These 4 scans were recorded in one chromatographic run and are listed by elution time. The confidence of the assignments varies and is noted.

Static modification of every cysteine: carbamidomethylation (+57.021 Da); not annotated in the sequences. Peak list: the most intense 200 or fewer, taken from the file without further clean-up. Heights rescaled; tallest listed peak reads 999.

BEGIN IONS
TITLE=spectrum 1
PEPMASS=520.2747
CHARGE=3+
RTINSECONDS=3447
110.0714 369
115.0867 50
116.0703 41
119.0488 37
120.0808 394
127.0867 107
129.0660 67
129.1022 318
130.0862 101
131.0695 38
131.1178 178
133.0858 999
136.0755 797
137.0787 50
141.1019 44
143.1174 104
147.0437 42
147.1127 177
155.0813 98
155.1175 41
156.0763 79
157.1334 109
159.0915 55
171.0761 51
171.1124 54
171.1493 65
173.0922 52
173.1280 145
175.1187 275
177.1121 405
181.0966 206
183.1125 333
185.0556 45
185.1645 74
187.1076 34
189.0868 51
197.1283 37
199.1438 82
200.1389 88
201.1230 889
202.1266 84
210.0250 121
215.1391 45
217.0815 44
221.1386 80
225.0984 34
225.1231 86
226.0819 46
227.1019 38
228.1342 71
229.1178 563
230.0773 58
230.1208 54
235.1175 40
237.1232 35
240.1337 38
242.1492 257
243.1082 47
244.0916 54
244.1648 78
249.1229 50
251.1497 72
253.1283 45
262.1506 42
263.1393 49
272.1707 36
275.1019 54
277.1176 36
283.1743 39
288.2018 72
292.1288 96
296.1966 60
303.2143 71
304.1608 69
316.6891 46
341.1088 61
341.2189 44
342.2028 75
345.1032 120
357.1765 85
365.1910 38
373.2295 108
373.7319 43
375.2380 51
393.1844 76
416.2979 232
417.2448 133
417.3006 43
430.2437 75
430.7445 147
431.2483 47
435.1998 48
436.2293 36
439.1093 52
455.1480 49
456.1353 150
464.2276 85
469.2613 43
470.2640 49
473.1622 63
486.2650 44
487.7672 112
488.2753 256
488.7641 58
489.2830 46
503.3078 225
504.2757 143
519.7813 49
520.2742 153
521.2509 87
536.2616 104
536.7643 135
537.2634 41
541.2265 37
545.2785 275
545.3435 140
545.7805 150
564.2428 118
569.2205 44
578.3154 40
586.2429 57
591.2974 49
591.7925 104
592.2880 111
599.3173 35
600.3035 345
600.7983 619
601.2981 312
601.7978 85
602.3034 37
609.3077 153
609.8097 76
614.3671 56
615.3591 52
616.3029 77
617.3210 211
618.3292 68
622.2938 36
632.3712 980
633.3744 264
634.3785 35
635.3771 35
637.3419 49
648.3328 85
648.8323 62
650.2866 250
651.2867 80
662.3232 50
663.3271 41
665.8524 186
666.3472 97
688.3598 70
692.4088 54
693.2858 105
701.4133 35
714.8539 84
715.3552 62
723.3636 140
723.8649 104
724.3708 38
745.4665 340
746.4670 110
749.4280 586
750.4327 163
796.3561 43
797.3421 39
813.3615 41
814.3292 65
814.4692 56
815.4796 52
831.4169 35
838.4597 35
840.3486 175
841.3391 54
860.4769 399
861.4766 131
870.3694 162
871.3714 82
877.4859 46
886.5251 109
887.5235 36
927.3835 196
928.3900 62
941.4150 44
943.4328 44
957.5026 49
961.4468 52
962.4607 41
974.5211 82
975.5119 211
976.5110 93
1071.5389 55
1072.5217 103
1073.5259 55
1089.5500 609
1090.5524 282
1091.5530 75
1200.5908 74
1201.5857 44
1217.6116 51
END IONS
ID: LDLQN(+0.98)NDISELRK
Conf.: 60%
Alternatives: LDLQNN(+0.98)DISELRK (prob. 40%)
Species: Homo sapiens
Marked peaks under the best match:
mz,ion
147.1127,y(1) +K
303.2143,y(2) +R
416.2979,y(3) +L
545.3435,y(4) +E
632.3712,y(5) +S
316.6891,y(5)²⁺
745.4665,y(6) +I
373.2295,y(6)²⁺
860.4769,y(7) +D
430.7445,y(7)²⁺
974.5211,y(8) +N
487.7672,y(8)²⁺
1089.5500,y(9) +N(+0.98)
545.2785,y(9)²⁺
1217.6116,y(10) +Q
609.3077,y(10)²⁺
665.8524,y(11)²⁺ +L
723.3636,y(12)²⁺ +D
229.1178,b(2) +LD
342.2028,b(3) +L
470.2640,b(4) +Q
129.1022,y(1)-H2O
130.0862,y(1)-NH3
200.1389,y(3)-NH3²⁺
614.3671,y(5)-H2O
957.5026,y(8)-NH3
1071.5389,y(9)-H2O
1072.5217,y(9)-NH3
536.7643,y(9)-NH3²⁺
1200.5908,y(10)-NH3
600.3035,y(10)-H2O²⁺
600.7983,y(10)-NH3²⁺
714.8539,y(12)-NH3²⁺
796.3561,b(7)-H2O
201.1230,a(2)
520.2742,prec³⁺
345.1032,int. N(+0.98)ND
357.1765,int. DLQ
473.1622,int. QN(+0.98)ND
486.2650,int. SELR
202.1266,a(2) M+1
230.1208,b(2) M+1
373.7319,y(6)²⁺ M+1
417.3006,y(3) M+1
431.2483,y(7)²⁺ M+1
537.2634,y(9)-NH3²⁺ M+1
545.7805,y(9)²⁺ M+1
601.2981,y(10)-NH3²⁺ M+1
601.7978,y(10)-NH3²⁺ M+2
602.3034,y(10)-NH3²⁺ M+3
609.8097,y(10)²⁺ M+1
633.3744,y(5) M+1
634.3785,y(5) M+2
715.3552,y(12)-NH3²⁺ M+1
723.8649,y(12)²⁺ M+1
724.3708,y(12)²⁺ M+2
746.4670,y(6) M+1
861.4766,y(7) M+1
1073.5259,y(9)-NH3 M+1
1090.5524,y(9) M+1
1091.5530,y(9) M+2
1201.5857,y(10)-NH3 M+1

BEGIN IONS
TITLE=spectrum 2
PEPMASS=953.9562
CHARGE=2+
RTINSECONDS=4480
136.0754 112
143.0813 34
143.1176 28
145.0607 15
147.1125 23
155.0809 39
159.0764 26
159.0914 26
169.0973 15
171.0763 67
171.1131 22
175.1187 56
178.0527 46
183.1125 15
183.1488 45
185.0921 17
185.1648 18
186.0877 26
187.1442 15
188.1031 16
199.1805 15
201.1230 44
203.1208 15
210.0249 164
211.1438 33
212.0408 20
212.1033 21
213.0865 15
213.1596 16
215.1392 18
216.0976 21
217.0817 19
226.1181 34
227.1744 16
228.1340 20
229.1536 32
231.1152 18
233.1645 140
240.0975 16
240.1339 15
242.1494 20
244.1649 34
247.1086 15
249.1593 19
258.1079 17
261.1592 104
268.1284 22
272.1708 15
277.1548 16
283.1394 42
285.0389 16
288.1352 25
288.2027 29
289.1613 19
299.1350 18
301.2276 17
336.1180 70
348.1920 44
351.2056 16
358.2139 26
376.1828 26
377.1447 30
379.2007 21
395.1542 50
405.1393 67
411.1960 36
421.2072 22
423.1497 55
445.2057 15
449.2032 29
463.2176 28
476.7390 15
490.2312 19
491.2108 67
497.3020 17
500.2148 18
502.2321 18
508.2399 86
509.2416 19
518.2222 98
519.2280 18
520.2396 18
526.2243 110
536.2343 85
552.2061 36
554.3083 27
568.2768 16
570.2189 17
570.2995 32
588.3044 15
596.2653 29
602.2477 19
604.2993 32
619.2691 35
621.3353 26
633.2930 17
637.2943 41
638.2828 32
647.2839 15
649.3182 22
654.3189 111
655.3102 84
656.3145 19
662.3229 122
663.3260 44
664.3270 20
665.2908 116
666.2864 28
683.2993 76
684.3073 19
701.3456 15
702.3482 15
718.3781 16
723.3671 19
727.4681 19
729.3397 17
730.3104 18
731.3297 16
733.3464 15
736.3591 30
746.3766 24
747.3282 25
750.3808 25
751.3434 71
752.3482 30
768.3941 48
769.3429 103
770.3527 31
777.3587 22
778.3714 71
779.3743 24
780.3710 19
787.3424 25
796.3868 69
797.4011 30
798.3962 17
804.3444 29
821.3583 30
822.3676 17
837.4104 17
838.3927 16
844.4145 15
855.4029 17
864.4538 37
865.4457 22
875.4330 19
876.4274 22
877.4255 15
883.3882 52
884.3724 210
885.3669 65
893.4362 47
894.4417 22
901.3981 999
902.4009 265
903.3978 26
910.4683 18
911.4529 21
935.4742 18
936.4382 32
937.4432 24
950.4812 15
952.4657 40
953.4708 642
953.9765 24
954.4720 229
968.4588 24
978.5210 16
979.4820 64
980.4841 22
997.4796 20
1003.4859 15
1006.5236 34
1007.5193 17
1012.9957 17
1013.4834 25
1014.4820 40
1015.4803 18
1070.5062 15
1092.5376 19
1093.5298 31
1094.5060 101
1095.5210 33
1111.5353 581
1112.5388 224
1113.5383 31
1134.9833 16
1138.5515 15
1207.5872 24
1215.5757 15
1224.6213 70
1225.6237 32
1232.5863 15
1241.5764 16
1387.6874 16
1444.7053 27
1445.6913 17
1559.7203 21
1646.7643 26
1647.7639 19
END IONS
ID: FLSN(+0.98)GYIPIPGQQDKDN
Conf.: 90%
PTMs: deamidation on N4
Calculated monoisotopic mass: 1905.9109 Da
Species: Homo sapiens
Marked peaks:
mz,ion
376.1828,y(3) +KDN
491.2108,y(4) +D
619.2691,y(5) +Q
747.3282,y(6) +Q
804.3444,y(7) +G
901.3981,y(8) +P
1014.4820,y(9) +I
1111.5353,y(10) +P
1224.6213,y(11) +I
1387.6874,y(12) +Y
1444.7053,y(13) +G
1559.7203,y(14) +N(+0.98)
1646.7643,y(15) +S
261.1592,b(2) +FL
348.1920,b(3) +S
463.2176,b(4) +N(+0.98)
520.2396,b(5) +G
683.2993,b(6) +Y
796.3868,b(7) +I
893.4362,b(8) +P
1006.5236,b(9) +I
602.2477,y(5)-NH3
883.3882,y(8)-H2O
884.3724,y(8)-NH3
1093.5298,y(10)-H2O
1094.5060,y(10)-NH3
1207.5872,y(11)-NH3
604.2993,y(11)-NH3²⁺
445.2057,b(4)-H2O
502.2321,b(5)-H2O
665.2908,b(6)-H2O
778.3714,b(7)-H2O
875.4330,b(8)-H2O
233.1645,a(2)
655.3102,a(6)
768.3941,a(7)
865.4457,a(8)
155.0809,int. PG
183.1125,int. LS-H2O
183.1488,int. IP-CO
186.0877,int. GQ
201.1230,int. LS
211.1438,int. IP
249.1593,int. YI-CO
277.1548,int. YI
283.1394,int. PGQ
336.1180,int. N(+0.98)GY
411.1960,int. PGQQ
423.1497,int. SN(+0.98)GY
449.2032,int. N(+0.98)GYI
526.2243,int. PGQQD
621.3353,int. PIPGQQ
654.3189,int. PGQQDK
136.0754,imm Y
656.3145,a(6) M+1
684.3073,b(6) M+1
779.3743,b(7)-H2O M+1
780.3710,b(7)-H2O M+2
894.4417,b(8) M+1
902.4009,y(8) M+1
903.3978,y(8) M+2
1007.5193,b(9) M+1
1015.4803,y(9) M+1
1112.5388,y(10) M+1
1113.5383,y(10) M+2
1225.6237,y(11) M+1
1647.7639,y(15) M+1

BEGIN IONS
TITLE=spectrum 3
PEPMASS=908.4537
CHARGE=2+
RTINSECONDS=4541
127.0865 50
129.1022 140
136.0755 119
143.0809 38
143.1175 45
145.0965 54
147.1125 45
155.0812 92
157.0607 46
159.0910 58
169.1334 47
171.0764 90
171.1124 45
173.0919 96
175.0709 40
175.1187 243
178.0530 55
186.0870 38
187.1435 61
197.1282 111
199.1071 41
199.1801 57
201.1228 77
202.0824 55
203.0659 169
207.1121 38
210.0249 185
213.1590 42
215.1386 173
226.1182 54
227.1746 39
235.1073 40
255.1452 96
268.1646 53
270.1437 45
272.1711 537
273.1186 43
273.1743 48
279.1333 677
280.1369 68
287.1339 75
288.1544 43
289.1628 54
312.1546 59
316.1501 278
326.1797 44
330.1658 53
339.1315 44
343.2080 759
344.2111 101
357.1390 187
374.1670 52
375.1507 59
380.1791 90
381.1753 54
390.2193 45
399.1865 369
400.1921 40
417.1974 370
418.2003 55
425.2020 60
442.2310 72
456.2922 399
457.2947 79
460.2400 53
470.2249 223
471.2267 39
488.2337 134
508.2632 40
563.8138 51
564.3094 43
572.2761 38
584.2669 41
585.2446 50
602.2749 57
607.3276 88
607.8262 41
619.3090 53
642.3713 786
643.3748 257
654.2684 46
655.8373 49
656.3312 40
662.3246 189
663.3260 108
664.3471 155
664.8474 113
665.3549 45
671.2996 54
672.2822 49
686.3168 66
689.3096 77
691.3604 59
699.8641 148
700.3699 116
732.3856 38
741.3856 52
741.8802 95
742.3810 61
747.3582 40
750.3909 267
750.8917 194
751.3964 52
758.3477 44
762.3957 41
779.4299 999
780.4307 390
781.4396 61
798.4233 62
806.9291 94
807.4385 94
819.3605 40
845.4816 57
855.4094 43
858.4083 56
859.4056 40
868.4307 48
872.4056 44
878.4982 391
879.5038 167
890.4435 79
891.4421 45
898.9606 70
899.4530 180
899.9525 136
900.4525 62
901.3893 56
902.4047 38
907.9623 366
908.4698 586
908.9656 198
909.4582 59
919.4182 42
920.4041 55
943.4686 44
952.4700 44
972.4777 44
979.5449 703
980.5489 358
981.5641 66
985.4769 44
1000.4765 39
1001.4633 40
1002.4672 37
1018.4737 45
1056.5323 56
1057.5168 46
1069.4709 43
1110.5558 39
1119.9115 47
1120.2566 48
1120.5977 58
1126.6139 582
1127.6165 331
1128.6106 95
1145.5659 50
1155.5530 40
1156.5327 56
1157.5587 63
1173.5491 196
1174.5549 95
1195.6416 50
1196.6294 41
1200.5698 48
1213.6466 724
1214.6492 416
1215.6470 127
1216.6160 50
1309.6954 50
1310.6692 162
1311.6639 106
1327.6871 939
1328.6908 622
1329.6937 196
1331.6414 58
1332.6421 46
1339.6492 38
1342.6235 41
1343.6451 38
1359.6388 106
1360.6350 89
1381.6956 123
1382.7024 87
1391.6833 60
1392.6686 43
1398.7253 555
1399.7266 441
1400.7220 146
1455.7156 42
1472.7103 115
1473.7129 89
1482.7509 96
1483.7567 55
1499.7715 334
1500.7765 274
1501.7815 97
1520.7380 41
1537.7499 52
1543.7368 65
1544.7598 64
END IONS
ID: SDITANSFTVHWIAPR picked at isotope +1
Conf.: 90%
PTMs: none
Calculated monoisotopic mass: 1813.9111 Da
Species: Homo sapiens
Marked peaks:
mz,ion
175.1187,y(1) +R
272.1711,y(2) +P
343.2080,y(3) +A
456.2922,y(4) +I
642.3713,y(5) +W
779.4299,y(6) +H
878.4982,y(7) +V
979.5449,y(8) +T
1126.6139,y(9) +F
563.8138,y(9)²⁺
1213.6466,y(10) +S
607.3276,y(10)²⁺
1327.6871,y(11) +N
664.3471,y(11)²⁺
1398.7253,y(12) +A
699.8641,y(12)²⁺
1499.7715,y(13) +T
750.3909,y(13)²⁺
806.9291,y(14)²⁺ +I
203.0659,b(2) +SD
316.1501,b(3) +I
417.1974,b(4) +T
488.2337,b(5) +A
602.2749,b(6) +N
689.3096,b(7) +S
1173.5491,b(11)
1359.6388,b(12) +W
1472.7103,b(13) +I
255.1452,y(2)-NH3
326.1797,y(3)-NH3
762.3957,y(6)-NH3
1195.6416,y(10)-H2O
1196.6294,y(10)-NH3
1310.6692,y(11)-NH3
655.8373,y(11)-NH3²⁺
1381.6956,y(12)-NH3
1482.7509,y(13)-NH3
741.3856,y(13)-H2O²⁺
741.8802,y(13)-NH3²⁺
798.4233,y(14)-NH3²⁺
399.1865,b(4)-H2O
470.2249,b(5)-H2O
584.2669,b(6)-H2O
585.2446,b(6)-NH3
671.2996,b(7)-H2O
672.2822,b(7)-NH3
919.4182,b(9)-H2O
920.4041,b(9)-NH3
1018.4737,b(10)-H2O
1156.5327,b(11)-NH3
175.0709,a(2)
288.1544,a(3)
460.2400,a(5)
1331.6414,a(12)
898.9606,prec-H2O²⁺
899.4530,prec-NH3²⁺
907.9623,prec²⁺
145.0965,int. TA-CO
155.0812,int. TA-H2O
173.0919,int. TA
186.0870,int. AN
187.1435,int. IT-CO
197.1282,int. IT-H2O
201.1228,int. TV
202.0824,int. NS
207.1121,int. SF-CO
215.1386,int. IT
235.1073,int. SF
273.1186,int. ANS
287.1339,int. TAN
312.1546,int. DIT-H2O
330.1658,int. DIT
374.1670,int. TANS
508.2632,int. HWIA
159.0910,imm W
273.1743,y(2) M+1
344.2111,y(3) M+1
400.1921,b(4)-H2O M+1
418.2003,b(4) M+1
457.2947,y(4) M+1
471.2267,b(5)-H2O M+1
607.8262,y(10)²⁺ M+1
643.3748,y(5) M+1
664.8474,y(11)²⁺ M+1
665.3549,y(11)²⁺ M+2
700.3699,y(12)²⁺ M+1
742.3810,y(13)-NH3²⁺ M+1
750.8917,y(13)²⁺ M+1
751.3964,y(13)²⁺ M+2
780.4307,y(6) M+1
781.4396,y(6) M+2
879.5038,y(7) M+1
899.9525,prec-NH3²⁺ M+1
900.4525,prec-NH3²⁺ M+2
908.4698,prec²⁺ M+1
908.9656,prec²⁺ M+2
980.5489,y(8) M+1
1127.6165,y(9) M+1
1128.6106,y(9) M+2
1174.5549,b(11) M+1
1214.6492,y(10) M+1
1215.6470,y(10) M+2
1311.6639,y(11)-NH3 M+1
1328.6908,y(11) M+1
1329.6937,y(11) M+2
1332.6421,a(12) M+1
1360.6350,b(12) M+1
1382.7024,y(12)-NH3 M+1
1399.7266,y(12) M+1
1400.7220,y(12) M+2
1473.7129,b(13) M+1
1483.7567,y(13)-NH3 M+1
1500.7765,y(13) M+1
1501.7815,y(13) M+2

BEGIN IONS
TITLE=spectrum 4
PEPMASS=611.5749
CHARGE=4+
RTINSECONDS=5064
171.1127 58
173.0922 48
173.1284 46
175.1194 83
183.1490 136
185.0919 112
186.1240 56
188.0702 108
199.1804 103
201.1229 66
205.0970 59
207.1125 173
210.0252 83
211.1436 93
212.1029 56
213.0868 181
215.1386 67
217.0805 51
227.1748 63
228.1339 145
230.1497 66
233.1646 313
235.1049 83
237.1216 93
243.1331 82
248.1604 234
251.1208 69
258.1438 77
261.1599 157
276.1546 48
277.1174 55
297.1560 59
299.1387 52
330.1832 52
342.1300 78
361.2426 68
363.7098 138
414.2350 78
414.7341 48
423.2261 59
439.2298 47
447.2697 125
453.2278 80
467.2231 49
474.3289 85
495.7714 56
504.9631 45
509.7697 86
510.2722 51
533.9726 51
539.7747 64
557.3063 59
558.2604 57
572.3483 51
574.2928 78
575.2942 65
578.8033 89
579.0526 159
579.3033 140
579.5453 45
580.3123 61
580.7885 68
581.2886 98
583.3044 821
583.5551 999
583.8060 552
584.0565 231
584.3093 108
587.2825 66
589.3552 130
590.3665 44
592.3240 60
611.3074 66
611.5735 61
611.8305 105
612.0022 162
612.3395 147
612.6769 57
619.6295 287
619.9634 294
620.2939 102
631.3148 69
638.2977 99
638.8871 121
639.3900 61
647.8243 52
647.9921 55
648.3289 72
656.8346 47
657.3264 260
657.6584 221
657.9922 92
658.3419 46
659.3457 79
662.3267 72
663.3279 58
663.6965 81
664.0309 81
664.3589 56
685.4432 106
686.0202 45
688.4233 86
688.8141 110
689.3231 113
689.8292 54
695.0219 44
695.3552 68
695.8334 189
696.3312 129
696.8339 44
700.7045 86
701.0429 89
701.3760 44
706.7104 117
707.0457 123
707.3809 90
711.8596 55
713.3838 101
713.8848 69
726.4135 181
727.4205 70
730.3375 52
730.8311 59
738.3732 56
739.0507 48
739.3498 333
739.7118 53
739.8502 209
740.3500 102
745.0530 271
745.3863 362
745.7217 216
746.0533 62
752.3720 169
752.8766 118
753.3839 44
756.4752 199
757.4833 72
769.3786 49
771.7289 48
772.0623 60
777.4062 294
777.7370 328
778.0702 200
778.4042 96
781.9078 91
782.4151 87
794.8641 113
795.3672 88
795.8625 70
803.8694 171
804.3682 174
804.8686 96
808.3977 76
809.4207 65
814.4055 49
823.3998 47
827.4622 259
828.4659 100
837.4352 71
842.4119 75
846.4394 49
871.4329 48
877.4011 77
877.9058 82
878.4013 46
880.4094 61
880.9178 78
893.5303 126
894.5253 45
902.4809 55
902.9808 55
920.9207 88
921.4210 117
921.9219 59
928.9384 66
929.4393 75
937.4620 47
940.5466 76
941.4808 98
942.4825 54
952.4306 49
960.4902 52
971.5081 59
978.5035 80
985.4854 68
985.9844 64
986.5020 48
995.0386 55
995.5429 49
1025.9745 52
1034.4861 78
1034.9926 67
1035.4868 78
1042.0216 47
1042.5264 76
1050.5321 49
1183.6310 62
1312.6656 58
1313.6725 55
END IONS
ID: LPDEGKLQHLENELTHDIITK
Conf.: 99%
PTMs: none
Calculated monoisotopic mass: 2442.2755 Da
Species: Homo sapiens
Marked peaks:
mz,ion
248.1604,y(2) +TK
361.2426,y(3) +I
474.3289,y(4) +I
589.3552,y(5) +D
726.4135,y(6) +H
363.7098,y(6)²⁺
827.4622,y(7) +T
414.2350,y(7)²⁺
940.5466,y(8) +L
1183.6310,y(10) +NE
592.3240,y(10)²⁺
1312.6656,y(11) +E
656.8346,y(11)²⁺
713.3838,y(12)²⁺ +L
781.9078,y(13)²⁺ +H
902.4809,y(15)²⁺ +LQ
995.0386,y(17)²⁺ +GK
663.6965,y(17)³⁺
706.7104,y(18)³⁺ +E
745.0530,y(19)³⁺ +D
777.4062,y(20)³⁺ +P
583.3044,y(20)⁴⁺
211.1436,b(2) +LP
509.7697,b(9)²⁺
752.3720,b(13)²⁺
985.4854,b(17)²⁺
657.3264,b(17)³⁺
1042.0216,b(18)²⁺ +I
695.0219,b(18)³⁺
230.1497,y(2)-H2O
648.3289,y(11)-NH3²⁺
837.4352,y(14)-NH3²⁺
557.3063,b(10)-H2O²⁺
183.1490,a(2)
611.5735,prec⁴⁺
342.1300,int. PDE
467.2231,int. LTHD
414.7341,y(7)²⁺ M+1
510.2722,b(9)²⁺ M+1
583.5551,y(20)⁴⁺ M+1
583.8060,y(20)⁴⁺ M+2
584.0565,y(20)⁴⁺ M+3
657.6584,b(17)³⁺ M+1
657.9922,b(17)³⁺ M+2
664.0309,y(17)³⁺ M+1
695.3552,b(18)³⁺ M+1
707.0457,y(18)³⁺ M+1
707.3809,y(18)³⁺ M+2
713.8848,y(12)²⁺ M+1
727.4205,y(6) M+1
745.3863,y(19)³⁺ M+1
745.7217,y(19)³⁺ M+2
746.0533,y(19)³⁺ M+3
752.8766,b(13)²⁺ M+1
753.3839,b(13)²⁺ M+2
777.7370,y(20)³⁺ M+1
778.0702,y(20)³⁺ M+2
778.4042,y(20)³⁺ M+3
782.4151,y(13)²⁺ M+1
828.4659,y(7) M+1
902.9808,y(15)²⁺ M+1
985.9844,b(17)²⁺ M+1
995.5429,y(17)²⁺ M+1
1042.5264,b(18)²⁺ M+1
1313.6725,y(11) M+1

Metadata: The biological source of the sample is Homo sapiens. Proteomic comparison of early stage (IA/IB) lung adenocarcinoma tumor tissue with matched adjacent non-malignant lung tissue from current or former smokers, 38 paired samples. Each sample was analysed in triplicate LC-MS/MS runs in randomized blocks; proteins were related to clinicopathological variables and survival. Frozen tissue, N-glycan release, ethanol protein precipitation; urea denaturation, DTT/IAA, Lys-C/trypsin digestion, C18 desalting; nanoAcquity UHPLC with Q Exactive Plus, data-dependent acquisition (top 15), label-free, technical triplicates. Conditions of this sample: material: lung tissue; clinical group: adjacent non-malignant lung tissue; method: nanoLC-MS/MS, Q Exactive Plus, data-dependent, label-free. Precursor fragmentation: HCD.